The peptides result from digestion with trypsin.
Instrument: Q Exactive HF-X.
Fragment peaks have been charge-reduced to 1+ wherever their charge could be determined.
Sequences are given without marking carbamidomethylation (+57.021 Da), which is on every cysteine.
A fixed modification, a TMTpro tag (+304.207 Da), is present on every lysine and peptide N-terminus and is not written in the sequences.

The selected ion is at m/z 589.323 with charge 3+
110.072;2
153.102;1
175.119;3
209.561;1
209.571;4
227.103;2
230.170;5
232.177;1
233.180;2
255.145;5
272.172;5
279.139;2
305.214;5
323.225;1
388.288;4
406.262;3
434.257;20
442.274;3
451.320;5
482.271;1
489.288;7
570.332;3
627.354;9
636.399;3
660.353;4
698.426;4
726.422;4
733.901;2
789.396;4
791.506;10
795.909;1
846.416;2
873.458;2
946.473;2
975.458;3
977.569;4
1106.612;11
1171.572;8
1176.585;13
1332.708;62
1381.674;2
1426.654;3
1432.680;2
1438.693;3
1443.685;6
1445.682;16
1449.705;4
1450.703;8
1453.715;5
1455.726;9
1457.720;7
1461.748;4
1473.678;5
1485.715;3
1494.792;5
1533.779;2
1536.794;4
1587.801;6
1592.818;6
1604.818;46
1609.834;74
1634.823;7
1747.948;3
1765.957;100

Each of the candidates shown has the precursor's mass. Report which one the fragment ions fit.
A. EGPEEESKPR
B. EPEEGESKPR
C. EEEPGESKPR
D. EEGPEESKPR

Answer B: EPEEGESKPR. Totals of matched b and y ions: 8 for A, 13 for B, 11 for C and 8 for D.

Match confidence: very high, 99%
Fragment assignments: 175.119 [y1] | 255.145 [y2-NH3] | 272.172 [y2] | 305.214 [tag ion] | 406.262 [a1] | 434.257 [b1] | 489.288 [y6^2] | 660.353 [b3] | 789.396 [b4] | 791.506 [y4] | 846.416 [b5] | 975.458 [b6] | 977.569 [y6] | 1106.612 [y7] | 1332.708 [y9] | 1494.792 [b8] | 1765.957 [prec]